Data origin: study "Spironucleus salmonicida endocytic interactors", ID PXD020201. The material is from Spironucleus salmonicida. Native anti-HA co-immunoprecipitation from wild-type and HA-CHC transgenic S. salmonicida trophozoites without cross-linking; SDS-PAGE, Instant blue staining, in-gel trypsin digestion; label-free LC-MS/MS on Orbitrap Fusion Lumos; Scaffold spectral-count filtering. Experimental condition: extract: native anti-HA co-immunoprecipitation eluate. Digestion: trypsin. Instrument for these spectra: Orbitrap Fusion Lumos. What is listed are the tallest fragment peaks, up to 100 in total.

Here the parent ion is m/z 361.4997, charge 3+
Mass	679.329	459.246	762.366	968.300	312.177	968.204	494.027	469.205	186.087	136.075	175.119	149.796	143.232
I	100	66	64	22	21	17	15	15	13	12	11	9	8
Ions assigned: y1 +R (175.119) | y2 +H (312.177) | y3 +F (459.246) | y5 +GY (679.329) | y6-CH4SO (762.366) | y7-NH3²⁺ (469.205) | int(GQ) (186.087) | immonium Y (136.075)
Likeliest peptide: AGQM(+15.99)GYFHR, probability 99%
Modified residues: oxidation on M4
Elemental formula: C47H67N15O13S
Calculated monoisotopic mass: 1081.4763 Da
Matched intensity: 81%
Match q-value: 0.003
Source protein: Ribosomal protein L3 (SS50377_14282, V6LM36)
Residues: 266-274
Observed mass: 1081.477 Da